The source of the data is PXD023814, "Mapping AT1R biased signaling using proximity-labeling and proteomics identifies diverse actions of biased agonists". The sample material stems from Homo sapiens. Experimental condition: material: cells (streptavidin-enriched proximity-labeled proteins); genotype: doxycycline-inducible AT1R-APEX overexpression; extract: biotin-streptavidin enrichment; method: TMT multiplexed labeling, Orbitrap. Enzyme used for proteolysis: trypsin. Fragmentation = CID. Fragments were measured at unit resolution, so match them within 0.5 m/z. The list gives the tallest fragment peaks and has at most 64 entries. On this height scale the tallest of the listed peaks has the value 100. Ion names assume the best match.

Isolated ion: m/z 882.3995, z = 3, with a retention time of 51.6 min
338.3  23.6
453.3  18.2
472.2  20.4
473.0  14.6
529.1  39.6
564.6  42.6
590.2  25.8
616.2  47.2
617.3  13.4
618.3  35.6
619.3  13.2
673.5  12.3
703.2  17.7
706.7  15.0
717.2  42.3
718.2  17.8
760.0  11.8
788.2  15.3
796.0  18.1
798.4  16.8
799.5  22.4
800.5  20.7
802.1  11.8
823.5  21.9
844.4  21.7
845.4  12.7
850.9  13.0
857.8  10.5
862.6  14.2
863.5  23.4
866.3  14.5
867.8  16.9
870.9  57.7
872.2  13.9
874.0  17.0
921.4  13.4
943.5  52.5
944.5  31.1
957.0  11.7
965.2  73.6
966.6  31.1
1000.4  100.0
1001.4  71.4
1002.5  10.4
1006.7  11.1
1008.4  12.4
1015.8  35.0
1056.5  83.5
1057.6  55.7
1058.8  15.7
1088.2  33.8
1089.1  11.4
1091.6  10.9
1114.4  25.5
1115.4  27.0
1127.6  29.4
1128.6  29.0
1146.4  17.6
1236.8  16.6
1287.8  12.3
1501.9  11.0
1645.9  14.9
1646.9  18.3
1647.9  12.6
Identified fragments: 338.3 = y2 +YR, 453.3 = y3 +D, 616.2 = y4 +Y, 717.2 = y5 +T, 788.2 = y6 +A, 1000.4 = y8 +PD, 1114.4 = y9 +N, 760.0 = y12++ +C[Carbamidomethyl]DE, 1115.4 = y19++, 618.3 = b3 +[TMT6plex]-WMA, 844.4 = b5 +PE, 943.5 = b6 +V, 1056.5 = b7 +I, 1127.6 = b8 +A, 564.6 = b8++, 1287.8 = b9 +C[Carbamidomethyl], 1645.9 = b12 +DEN, 823.5 = b12++, 872.2 = b13++ +P, 965.2 = b15++ +DA, 1015.8 = b16++ +T, 1088.2 = b17-H2O++, 590.2 = a3, 529.1 = b7++ or b2-H2O, 617.3 = y4 M+1, 619.3 = b3 M+1, 718.2 = y5 M+1, 845.4 = b5 M+1, 944.5 = b6 M+1, 1001.4 = y8 M+1, 1057.6 = b7 M+1, 1646.9 = b12 M+1
Matches:
  [TMT6plex]-WMAPEVIAC[Carbamidomethyl]DENPDATYDYR: firm, 99%
Mods: a TMT 6/10/11-plex tag on the N-terminus and carbamidomethylation on C9
Chemical formula: C113[13C]4H170N27[15N]O38S2
Mass error: -0.4 ppm
Share of listed intensity explained: 66%
Observed mass: 2644.177 Da
Cleavage: one end was not made by the enzyme